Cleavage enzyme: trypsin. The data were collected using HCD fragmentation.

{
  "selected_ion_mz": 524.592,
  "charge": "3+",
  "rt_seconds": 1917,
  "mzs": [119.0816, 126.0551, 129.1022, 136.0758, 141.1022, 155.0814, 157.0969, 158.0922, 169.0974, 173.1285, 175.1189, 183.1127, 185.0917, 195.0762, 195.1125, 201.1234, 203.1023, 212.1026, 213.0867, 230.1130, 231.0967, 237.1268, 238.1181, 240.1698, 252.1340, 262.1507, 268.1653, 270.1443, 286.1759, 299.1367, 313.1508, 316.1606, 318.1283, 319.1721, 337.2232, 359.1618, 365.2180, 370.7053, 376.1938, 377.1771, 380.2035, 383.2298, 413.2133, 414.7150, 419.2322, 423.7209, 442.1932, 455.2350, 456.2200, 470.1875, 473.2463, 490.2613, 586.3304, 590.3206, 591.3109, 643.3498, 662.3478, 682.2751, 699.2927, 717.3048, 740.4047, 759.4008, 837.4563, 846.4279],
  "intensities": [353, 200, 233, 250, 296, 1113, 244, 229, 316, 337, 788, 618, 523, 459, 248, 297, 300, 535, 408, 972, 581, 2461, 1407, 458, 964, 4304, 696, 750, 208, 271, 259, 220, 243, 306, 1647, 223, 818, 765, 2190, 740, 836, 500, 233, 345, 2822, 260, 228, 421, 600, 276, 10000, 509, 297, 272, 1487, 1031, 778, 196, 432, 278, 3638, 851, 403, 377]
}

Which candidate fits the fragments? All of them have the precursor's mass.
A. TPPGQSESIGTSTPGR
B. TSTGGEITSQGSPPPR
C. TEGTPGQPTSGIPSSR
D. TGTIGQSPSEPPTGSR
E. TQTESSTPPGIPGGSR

E, which is TQTESSTPPGIPGGSR.

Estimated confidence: 99%
Assignments: internal-PG 155.0814 | y1-NH3 158.0922 | y1 175.1189 | internal-PP 195.1125 | internal-TE-CO 203.1023 | b2-H2O 212.1026 | b2-NH3 213.0867 | b2 230.1130 | internal-TE 231.0967 | y5++ 237.1268 | internal-PPG 252.1340 | y2 262.1507 | internal-PGI 268.1653 | internal-PGGS 299.1367 | b3-H2O 313.1508 | internal-TES 318.1283 | y3 319.1721 | internal-PPGI 365.2180 | y8++ 370.7053 | y4 376.1938 | y9++ 419.2322 | b4-H2O 442.1932 | y5-H2O 455.2350 | y5-NH3 456.2200 | y5 473.2463 | y6 586.3304 | y7 643.3498 | b7-H2O 717.3048 | y8 740.4047 | y9 837.4563